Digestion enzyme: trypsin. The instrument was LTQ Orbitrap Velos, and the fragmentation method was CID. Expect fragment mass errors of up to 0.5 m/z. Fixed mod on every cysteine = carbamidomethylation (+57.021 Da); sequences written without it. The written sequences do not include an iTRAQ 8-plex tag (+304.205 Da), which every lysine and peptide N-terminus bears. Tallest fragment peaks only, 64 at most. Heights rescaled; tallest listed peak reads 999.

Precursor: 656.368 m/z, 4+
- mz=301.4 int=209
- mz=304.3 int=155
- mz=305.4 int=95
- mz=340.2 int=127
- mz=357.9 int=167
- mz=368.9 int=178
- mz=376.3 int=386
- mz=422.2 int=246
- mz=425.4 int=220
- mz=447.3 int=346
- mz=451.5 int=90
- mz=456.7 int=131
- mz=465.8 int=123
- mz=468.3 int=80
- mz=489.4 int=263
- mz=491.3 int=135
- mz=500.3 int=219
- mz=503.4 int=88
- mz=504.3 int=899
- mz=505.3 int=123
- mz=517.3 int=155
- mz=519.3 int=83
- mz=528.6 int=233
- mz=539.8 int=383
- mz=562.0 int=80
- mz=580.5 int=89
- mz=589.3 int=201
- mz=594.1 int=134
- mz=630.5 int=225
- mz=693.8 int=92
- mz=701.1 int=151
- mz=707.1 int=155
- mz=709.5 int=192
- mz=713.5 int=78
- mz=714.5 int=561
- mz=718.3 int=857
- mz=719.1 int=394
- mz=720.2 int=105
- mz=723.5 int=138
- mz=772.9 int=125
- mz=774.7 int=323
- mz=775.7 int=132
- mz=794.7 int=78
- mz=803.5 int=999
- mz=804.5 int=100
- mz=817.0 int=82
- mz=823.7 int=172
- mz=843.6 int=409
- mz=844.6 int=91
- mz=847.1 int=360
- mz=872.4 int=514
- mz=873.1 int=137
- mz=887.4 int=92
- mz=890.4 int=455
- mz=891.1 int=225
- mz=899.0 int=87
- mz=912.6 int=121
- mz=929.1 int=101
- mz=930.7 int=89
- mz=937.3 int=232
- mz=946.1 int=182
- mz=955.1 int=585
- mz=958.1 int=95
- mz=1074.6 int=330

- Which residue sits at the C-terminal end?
  R, arginine.

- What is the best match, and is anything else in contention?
  #1 AAGPLESSGIEEVTQLKER (prob. 0.99)

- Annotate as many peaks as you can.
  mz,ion
304.3,y2
368.9,y3 2+
376.3,b1
425.4,y4 2+
447.3,b2
489.4,y5 2+
504.3,b3
505.3,b3 iso1
539.8,y6 2+
589.3,y7 2+
714.5,b5
718.3,y9 2+
723.5,b12 2+
772.9,b13 2+
774.7,y10 2+
794.7,y11-H2O 2+
803.5,y11 2+
823.7,b14 2+
843.6,b6
844.6,b6 iso1
847.1,y12 2+
887.4,b15 2+
890.4,y13 2+
912.6,b7-H2O
955.1,y14 2+
1074.6,b9